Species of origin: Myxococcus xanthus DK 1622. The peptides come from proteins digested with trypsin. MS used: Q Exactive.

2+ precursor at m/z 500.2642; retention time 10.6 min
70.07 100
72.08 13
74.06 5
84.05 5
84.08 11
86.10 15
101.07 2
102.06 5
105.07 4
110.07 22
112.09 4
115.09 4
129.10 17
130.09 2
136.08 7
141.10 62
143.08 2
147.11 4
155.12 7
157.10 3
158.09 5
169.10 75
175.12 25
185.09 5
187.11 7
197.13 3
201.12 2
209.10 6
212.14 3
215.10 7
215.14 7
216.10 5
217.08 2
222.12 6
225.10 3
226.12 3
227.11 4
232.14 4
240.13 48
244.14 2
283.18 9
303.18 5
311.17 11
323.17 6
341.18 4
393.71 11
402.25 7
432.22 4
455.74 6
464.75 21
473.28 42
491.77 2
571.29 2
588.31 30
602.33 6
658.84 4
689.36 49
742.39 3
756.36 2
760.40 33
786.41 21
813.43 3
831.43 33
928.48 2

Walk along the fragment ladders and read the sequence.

The precursor has m/z 500.2642 and charge 2+, which gives a neutral mass of 998.514 Da.

y series | from C-terminus | start H2O + H+ (19.018):
y1 175.12: +156.10 = R
y2 232.14: +57.02 = G
y4 402.25: +170.11 = a gap, perhaps A + V, or G + L/I
y5 473.28: +71.03 = A
y6 588.31: +115.03 = a mass that would fit D
y7 689.36: +101.05 = T
y8 760.40: +71.04 = A
y9 831.43: +71.03 = A
y10 928.48: +97.05 = P
Intact peptide (MH+) less the final y ion: 71.04 = A

Take a proton (1.007) as the start and read the b series from the N-terminus:
b2 169.10: +168.09 = a gap, perhaps A + P
b3 240.13: +71.03 = A
b4 311.17: +71.04 = A

Reading, N- to C-terminus: APAAT<gap 115.03>A<gap 170.11>GR (unresolved stretches are given as masses).

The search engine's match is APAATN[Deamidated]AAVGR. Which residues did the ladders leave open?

The gap of 115.03 is N[Deamidated], calculated 115.027.
The gap of 170.11 is AV, calculated 170.106.
Calculated mass 998.515 Da; observed 998.514 Da.

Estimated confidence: 99%
Peak annotations:
P immonium: 70.07
V immonium: 72.08
T immonium: 74.06
R-17 immonium: 112.09
int AA-28: 115.09
int VG-28: 129.10
a2: 141.10
int AA: 143.08
int VG: 157.10
y1-17: 158.09
b2: 169.10
y1: 175.12
a3: 212.14
int TN[Deamidated]: 217.08
b3-18: 222.12
y2: 232.14
b3: 240.13
a4: 283.18
b4: 311.17
int PAAT: 341.18
y4: 402.25
y10-18^2+: 455.74
y10^2+: 464.75
y5: 473.28
y6-17: 571.29
y6: 588.31
y7: 689.36
y8-18: 742.39
y8: 760.40
y9-18: 813.43
y9: 831.43
y10: 928.48